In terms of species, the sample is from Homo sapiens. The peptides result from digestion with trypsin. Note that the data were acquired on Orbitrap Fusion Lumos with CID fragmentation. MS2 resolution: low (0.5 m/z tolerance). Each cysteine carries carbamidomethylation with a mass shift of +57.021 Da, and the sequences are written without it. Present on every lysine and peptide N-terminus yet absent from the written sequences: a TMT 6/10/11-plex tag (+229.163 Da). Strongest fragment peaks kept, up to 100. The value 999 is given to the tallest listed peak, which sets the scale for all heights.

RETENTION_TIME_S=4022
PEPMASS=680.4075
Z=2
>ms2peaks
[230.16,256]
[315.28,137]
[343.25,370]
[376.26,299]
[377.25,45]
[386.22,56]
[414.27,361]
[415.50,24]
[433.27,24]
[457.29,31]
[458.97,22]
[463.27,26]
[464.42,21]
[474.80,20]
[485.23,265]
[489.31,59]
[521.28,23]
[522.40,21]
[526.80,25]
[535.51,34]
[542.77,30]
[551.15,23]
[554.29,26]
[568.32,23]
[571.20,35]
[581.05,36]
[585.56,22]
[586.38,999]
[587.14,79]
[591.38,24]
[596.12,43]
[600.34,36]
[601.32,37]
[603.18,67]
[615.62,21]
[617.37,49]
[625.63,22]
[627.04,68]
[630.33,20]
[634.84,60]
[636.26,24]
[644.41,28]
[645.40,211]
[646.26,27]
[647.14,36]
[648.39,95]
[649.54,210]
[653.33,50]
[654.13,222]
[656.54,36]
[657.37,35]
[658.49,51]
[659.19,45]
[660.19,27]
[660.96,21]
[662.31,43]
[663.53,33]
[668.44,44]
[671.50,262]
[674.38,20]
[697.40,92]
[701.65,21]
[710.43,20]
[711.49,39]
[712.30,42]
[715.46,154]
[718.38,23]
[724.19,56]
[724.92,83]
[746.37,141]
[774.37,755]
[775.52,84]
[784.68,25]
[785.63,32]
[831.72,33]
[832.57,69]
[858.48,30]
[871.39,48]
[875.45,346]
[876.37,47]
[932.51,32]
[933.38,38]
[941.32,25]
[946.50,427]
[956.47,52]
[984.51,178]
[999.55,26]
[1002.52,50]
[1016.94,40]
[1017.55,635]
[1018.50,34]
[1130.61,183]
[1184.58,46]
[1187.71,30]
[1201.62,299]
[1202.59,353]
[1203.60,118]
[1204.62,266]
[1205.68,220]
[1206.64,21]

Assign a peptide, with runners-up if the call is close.
LAACEPLK [confident, 99%]

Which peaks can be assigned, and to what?
ion	m/z
a1	315.28
b1	343.25
y1	376.26
y1 M+1	377.25
a2	386.22
b2	414.27
a3	457.29
b3	485.23
y2	489.31
y3	586.38
a4	617.37
b4	645.40
b4 M+1	646.26
parent-H2O^2	671.50
y4-H2O	697.40
y4	715.46
a5	746.37
b5	774.37
b5 M+1	775.52
y5-NH3	858.48
b6	871.39
y5	875.45
y5 M+1	876.37
y6	946.50
b7	984.51
y7-H2O	999.55
y7	1017.55
y7 M+1	1018.50

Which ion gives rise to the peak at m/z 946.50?
You are looking at y6 at m/z 946.50, which corresponds to the last 6 residues (ACEPLK), charge 1+.

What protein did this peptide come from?
Transcription factor Gibbin (AHDC1, Q5TGY3), residues 1419 to 1426.

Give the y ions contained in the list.
y1, y2, y3, y4, y5, y6 and y7.

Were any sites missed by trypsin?
No, none.